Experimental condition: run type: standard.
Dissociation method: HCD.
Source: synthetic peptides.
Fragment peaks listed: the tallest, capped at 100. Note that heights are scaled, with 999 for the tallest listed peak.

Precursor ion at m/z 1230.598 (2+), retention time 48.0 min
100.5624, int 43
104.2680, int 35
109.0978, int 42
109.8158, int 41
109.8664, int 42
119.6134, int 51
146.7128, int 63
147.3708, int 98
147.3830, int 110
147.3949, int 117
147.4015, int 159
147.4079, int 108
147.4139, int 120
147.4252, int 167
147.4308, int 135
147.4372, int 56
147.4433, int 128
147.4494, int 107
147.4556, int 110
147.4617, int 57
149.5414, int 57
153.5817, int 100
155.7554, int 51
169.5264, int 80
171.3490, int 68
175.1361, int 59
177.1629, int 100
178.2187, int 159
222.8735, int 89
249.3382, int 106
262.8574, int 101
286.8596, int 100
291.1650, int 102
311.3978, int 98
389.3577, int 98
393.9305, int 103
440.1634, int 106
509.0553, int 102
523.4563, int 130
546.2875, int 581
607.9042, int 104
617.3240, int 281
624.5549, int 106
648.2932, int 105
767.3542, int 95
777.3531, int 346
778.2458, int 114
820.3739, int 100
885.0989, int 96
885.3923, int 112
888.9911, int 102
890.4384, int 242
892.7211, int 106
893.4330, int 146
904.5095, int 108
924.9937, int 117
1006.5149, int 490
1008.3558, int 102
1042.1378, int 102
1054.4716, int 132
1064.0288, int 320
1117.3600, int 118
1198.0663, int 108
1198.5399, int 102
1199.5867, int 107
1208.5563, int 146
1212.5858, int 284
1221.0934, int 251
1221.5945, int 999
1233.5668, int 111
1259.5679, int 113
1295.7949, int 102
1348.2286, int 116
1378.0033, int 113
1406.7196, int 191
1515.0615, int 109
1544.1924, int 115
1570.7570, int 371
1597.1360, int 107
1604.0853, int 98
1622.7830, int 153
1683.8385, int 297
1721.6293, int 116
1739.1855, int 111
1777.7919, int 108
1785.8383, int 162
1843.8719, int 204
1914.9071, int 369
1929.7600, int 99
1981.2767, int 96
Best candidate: AFDDLLYTDRNFVIC(+57.02)APTGSGK (prob. 90%)
Chemical formula: C109H166N28O35S | Calculated mass: 2459.1791 Da | Bond coverage: 10 of 21 | Neutral mass: 2459.181 Da
Assigned peaks:
291.1650 → y3
546.2875 → y6
617.3240 → y7
777.3531 → y8
890.4384 → y9
1406.7196 → y13
1622.7830 → y15
1785.8383 → y16
893.4330 → y16++
1006.5149 → y18++
1064.0288 → y19++
1054.4716 → b9
1570.7570 → b13
1683.8385 → b14
1843.8719 → b15
1914.9071 → b16
1221.5945 → precursor-H2O++